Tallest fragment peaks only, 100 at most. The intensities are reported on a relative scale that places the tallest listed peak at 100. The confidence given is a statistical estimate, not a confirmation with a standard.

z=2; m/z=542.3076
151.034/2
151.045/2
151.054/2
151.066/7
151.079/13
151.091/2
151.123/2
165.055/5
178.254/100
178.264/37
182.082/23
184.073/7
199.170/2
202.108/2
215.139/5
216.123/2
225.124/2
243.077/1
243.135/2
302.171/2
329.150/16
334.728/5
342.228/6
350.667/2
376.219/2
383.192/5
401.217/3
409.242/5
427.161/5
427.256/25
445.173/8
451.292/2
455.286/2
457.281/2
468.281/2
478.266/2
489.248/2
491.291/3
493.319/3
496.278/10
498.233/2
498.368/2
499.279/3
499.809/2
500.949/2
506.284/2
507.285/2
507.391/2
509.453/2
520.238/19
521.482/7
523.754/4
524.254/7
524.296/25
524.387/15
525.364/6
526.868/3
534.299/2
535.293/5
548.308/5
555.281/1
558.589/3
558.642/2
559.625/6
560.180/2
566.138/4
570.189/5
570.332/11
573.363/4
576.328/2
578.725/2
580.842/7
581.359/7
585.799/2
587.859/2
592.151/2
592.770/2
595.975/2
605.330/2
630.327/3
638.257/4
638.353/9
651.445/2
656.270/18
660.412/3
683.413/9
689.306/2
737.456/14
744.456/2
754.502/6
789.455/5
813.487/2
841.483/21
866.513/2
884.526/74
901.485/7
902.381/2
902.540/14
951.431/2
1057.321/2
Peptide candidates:
  EIGTIKLFY [near certain]
Formula: C53H82N10O14; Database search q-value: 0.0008; Species: Homo sapiens; Order taken from the database: E1-I2, G3-T4, K6-L7
Explained peaks: 182.082 y1; 215.139 a2; 225.124 b2-H2O; 243.135 b2; 329.150 y2; 383.192 b4-H2O; 496.278 b5-H2O; 570.332 y4; 683.413 y5; 737.456 b7-H2O; 841.483 y7; 884.526 b8-H2O; 902.540 b8

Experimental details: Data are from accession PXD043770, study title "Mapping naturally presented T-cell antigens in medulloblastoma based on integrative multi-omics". Organism(s): Homo sapiens. The sample: material: brain tumor tissue; clinical group: medulloblastoma; extract: HLA class I immunoprecipitation (W6/32). The experiment did not involve protease digestion of the sample. The spectra come from Orbitrap Fusion Lumos, and fragmentation was by CID.